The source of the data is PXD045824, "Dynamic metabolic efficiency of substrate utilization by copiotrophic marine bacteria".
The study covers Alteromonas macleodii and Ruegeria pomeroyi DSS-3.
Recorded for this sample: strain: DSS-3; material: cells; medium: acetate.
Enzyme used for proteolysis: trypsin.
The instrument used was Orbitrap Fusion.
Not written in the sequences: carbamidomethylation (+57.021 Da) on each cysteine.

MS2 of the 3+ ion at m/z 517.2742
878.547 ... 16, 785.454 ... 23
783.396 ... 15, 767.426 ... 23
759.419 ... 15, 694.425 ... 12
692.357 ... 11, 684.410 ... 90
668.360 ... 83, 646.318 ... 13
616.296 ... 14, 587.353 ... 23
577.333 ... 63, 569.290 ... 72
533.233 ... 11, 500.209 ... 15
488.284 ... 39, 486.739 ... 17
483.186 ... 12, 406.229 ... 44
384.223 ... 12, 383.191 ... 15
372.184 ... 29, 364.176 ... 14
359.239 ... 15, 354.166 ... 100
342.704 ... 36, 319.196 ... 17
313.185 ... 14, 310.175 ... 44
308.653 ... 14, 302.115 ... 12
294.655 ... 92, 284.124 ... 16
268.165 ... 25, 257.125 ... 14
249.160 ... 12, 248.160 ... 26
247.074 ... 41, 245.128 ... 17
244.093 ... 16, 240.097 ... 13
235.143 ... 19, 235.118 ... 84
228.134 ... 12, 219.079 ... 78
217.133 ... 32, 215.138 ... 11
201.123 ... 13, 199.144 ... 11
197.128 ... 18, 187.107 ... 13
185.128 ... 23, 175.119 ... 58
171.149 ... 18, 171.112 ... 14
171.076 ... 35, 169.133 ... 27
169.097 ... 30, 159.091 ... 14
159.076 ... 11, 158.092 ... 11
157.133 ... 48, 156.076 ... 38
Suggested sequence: AIQQGADVVVYSATK (90%)
Molecular formula: C68H112N18O23
Monoisotopic mass: 1548.8148 Da
Precursor error: -9.0 ppm
Intensity explained: 22%
Organism: Ruegeria pomeroyi
Residues whose order the peaks leave open: A1-I2, Q4-V8, T14-K15
Annotated peaks: 248.160 (y2), 319.196 (y3), 406.229 (y4), 569.290 (y5), 668.360 (y6), 767.426 (y7), 185.128 (b2), 313.185 (b3), 783.396 (b8), 157.133 (a2), 244.093 (int GAD), 257.125 (int QGA)
Likely co-fragmented peptide: DMTPVELAR/2 at m/z 516.26, with 175.119 (y1), 247.074 (b2), 359.239 (y3), 488.284 (y4), 587.353 (y5), 785.454 (y7)